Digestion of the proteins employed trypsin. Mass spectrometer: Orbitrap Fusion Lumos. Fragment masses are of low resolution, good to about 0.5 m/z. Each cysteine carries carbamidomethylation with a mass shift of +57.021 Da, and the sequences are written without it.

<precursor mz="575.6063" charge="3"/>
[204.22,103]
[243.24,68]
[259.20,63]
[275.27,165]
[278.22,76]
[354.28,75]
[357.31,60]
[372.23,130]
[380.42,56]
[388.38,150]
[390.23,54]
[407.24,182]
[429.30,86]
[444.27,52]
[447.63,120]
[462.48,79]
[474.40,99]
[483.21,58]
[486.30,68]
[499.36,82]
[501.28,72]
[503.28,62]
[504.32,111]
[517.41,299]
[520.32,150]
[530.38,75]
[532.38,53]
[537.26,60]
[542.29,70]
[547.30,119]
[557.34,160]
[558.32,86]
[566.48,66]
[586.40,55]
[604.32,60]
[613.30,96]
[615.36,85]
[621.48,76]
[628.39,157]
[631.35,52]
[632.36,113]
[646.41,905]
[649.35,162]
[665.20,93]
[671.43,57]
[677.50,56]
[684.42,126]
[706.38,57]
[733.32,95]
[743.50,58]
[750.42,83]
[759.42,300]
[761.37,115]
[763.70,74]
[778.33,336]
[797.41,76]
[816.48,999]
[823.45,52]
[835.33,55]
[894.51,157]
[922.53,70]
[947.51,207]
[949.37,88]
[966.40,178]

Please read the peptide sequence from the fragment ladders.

With a charge of 3+, the precursor at m/z 575.6063 amounts to 1723.797 Da as a neutral molecule.

y series, read from the C-terminus, starting from water plus a proton (19.018):
y2 204.22: +185.20 = possibly A + N, or G + K/Q (order not shown)
y3 275.27: +71.05 = A
y4 388.38: +113.11 = L/I
y5 517.41: +129.03 = E
y6 646.41: +129.00 = E
y7 759.42: +113.01 = L/I
y8 816.48: +57.06 = G
y9 947.51: +131.03 = M
Delta mass, final y ion to intact peptide (MH+): 777.29 = residues left unassigned

In the b series, reading runs from the N-terminus and begins at a proton (1.007):
b2 278.22: +277.21 = possibly N + Y (order not shown)
b3 407.24: +129.02 = E
b4 520.32: +113.08 = L/I
b5 649.35: +129.03 = E
b6 778.33: +128.98 = E
b8 966.40: +188.07 = possibly G + M, or S + T (order not shown)

These singly charged ions give only part of the sequence: [277.21 Da]ELEEMGLEELA[185.20 Da]. L stands for leucine or isoleucine, which have the same mass.

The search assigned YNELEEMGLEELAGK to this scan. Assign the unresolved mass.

- YN: calculated 277.106, observed 277.21
- GK: calculated 185.116, observed 185.20
Whole peptide: calculated 1723.797 Da, measured 1723.797.

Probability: 0.99
Peak assignments:
- 204.22: y2
- 275.27: y3
- 388.38: y4
- 517.41: y5
- 259.20: y5++
- 646.41: y6
- 759.42: y7
- 380.42: y7++
- 816.48: y8
- 947.51: y9
- 474.40: y9++
- 278.22: b2
- 407.24: b3
- 520.32: b4
- 649.35: b5
- 778.33: b6
- 966.40: b8
- 499.36: y5-H2O
- 628.39: y6-H2O
- 390.23: b3-NH3
- 503.28: b4-NH3
- 631.35: b5-H2O
- 632.36: b5-NH3
- 750.42: a6
- 761.37: b13++ or b6-NH3